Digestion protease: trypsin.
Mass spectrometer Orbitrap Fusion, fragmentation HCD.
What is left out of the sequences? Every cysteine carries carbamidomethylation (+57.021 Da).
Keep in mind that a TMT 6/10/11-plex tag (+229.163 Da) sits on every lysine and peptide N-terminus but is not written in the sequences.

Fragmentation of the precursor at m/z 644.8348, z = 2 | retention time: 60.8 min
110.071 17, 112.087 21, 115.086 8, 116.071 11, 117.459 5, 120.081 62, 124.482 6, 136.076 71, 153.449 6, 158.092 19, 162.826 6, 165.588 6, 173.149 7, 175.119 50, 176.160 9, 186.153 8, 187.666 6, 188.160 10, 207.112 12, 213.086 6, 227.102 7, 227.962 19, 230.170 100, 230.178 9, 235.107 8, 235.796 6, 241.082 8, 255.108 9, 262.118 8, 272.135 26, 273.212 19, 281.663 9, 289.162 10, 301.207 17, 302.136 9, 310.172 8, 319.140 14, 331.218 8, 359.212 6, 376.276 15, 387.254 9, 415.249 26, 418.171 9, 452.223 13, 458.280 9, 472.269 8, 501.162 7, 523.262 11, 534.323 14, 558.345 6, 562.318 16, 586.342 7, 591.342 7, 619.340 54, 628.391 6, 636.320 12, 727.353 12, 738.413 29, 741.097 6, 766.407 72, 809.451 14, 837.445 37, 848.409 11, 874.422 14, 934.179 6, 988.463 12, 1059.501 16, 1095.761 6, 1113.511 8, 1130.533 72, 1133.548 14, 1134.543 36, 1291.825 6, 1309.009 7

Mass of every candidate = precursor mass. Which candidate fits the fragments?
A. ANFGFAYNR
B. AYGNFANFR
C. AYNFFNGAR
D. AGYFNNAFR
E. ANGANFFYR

A, that is, ANFGFAYNR. Matches (b and y ions) = 13 for A, 3 for B, 3 for C, 3 for D and 6 for E.

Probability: 99%
Identified fragments:
Imm-R-NH3 112.087
Imm-F 120.081
Imm-Y 136.076
y1-NH3 158.092
y1 175.119
int. AY-CO 207.112
intact tag 230.170
int. AY 235.107
int. NF 262.118
y2-NH3 272.135
a1 273.212
y2 289.162
b1 301.207
int. NFG 319.140
a2 387.254
b2 415.249
y3 452.223
y4 523.262
a3 534.323
b3 562.318
a4 591.342
b4 619.340
p-NH3^2+ 636.320
y6 727.353
a5 738.413
b5 766.407
a6 809.451
b6 837.445
y7 874.422
y8 988.463